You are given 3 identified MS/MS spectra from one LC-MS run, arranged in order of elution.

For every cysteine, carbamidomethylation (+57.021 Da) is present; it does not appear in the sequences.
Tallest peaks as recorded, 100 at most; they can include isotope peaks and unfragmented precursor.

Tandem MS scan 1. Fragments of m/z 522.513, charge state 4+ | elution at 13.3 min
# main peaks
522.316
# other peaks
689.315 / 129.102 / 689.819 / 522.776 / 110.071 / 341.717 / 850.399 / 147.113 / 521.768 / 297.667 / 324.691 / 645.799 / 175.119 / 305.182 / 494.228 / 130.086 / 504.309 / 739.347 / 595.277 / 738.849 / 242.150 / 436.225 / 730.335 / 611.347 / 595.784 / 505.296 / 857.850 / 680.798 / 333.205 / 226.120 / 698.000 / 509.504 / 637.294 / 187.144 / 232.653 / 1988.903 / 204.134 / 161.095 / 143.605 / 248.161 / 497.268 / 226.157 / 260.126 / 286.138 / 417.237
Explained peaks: [(110.071, "imm(H)"), (129.102, "b2^2"), (130.086, "y1-17"), (147.113, "y1"), (226.120, "PQ internal"), (242.150, "b4^2"), (248.161, "y2"), (297.667, "b5-17^2"), (305.182, "y3"), (436.225, "y4"), (494.228, "y8^2"), (595.277, "y10^2"), (595.784, "y10^2 iso1"), (611.347, "b5"), (645.799, "y11^2"), (680.798, "y12-17^2"), (689.315, "y12^2"), (689.819, "y12^2 iso1"), (730.335, "y13-17^2"), (738.849, "y13^2"), (739.347, "y13^2 iso1")]
Candidate peptides: {"KKEPQVSTTTHYNHMGTK": "firm"}
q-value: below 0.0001

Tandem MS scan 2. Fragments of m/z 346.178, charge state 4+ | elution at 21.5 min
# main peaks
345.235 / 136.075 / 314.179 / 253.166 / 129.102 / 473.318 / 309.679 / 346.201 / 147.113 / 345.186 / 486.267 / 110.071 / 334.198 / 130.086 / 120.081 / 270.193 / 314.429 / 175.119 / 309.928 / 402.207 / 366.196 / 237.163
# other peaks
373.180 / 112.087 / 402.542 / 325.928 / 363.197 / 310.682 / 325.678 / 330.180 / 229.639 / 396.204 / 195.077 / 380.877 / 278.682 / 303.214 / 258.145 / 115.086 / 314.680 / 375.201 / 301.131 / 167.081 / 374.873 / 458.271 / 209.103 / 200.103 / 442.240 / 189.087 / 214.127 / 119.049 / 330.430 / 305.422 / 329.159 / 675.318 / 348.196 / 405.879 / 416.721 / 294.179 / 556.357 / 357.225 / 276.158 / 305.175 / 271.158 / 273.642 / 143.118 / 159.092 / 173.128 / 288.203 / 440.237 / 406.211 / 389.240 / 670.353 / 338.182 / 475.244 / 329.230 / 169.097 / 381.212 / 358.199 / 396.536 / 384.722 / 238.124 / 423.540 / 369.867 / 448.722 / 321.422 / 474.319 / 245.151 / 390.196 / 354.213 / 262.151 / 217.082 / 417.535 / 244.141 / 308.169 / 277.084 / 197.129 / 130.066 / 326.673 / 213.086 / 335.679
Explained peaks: [(112.087, "imm(R-17)"), (129.102, "y1-18"), (130.086, "y1-17"), (147.113, "y1"), (237.163, "y4^2"), (253.166, "b2-17"), (270.193, "b2"), (303.214, "y2"), (329.230, "a3"), (330.180, "p-64^4"), (330.430, "p-64^4 iso1"), (357.225, "b3"), (366.196, "y6-18^2"), (373.180, "RSE internal"), (375.201, "y6^2"), (416.721, "y7-64^2"), (423.540, "y10^3"), (448.722, "y7^2"), (458.271, "a4"), (473.318, "y4"), (474.319, "y4 iso1"), (486.267, "b4"), (556.357, "y5-64")]
Candidate peptides: {"LRSEM(+15.99)EM(+15.99)GLRK": "firm"}
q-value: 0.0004

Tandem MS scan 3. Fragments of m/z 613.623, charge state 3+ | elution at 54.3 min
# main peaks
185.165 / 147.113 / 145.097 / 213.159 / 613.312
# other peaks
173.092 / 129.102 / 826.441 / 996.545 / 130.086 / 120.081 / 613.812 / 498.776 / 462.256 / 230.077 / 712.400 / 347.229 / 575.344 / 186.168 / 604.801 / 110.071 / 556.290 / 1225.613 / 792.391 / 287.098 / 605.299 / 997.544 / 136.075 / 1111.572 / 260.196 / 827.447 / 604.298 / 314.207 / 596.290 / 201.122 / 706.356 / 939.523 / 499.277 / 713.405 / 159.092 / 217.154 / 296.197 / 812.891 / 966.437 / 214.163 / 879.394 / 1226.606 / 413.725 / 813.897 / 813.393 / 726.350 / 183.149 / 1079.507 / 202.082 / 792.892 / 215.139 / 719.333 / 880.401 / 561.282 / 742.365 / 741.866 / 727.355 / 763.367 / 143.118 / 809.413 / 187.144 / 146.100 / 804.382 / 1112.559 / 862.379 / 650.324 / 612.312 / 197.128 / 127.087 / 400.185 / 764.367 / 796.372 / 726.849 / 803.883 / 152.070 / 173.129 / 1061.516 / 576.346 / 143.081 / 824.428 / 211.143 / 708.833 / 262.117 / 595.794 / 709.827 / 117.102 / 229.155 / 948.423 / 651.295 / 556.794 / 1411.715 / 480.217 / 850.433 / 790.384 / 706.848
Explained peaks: [(120.081, "imm(F)"), (130.086, "y1-17"), (136.075, "imm(Y)"), (147.113, "y1"), (498.776, "y8^2"), (499.277, "y8^2 iso1"), (556.290, "y9^2"), (556.794, "y9^2 iso1"), (939.523, "y7"), (996.545, "y8"), (997.544, "y8 iso1"), (1111.572, "y9")]
Candidate peptides: {"KYCFEDGQFRM(+15.99)TLK": "good"}
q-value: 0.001

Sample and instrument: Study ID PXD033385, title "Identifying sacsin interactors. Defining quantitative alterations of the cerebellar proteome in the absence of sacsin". Species listed for the study: Homo sapiens and Mus musculus. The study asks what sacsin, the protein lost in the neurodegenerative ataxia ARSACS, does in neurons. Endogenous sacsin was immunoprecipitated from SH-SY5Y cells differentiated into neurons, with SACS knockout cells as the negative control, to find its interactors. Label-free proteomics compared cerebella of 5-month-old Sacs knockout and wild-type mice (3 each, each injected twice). Mouse cerebellum lysed in 8 M urea, in-solution trypsin digestion, label-free nLC-ESI-MS/MS on Orbitrap Exploris 480; sacsin immunoprecipitation eluates from differentiated SH-SY5Y cells analysed on Q Exactive HF. Conditions of this sample: strain: C57BL/6; material: cerebellum; genotype: wild type; extract: whole tissue lysate (8 M urea); method: Orbitrap Exploris 480. Enzyme used for proteolysis: trypsin. MS2 fragmentation method: HCD.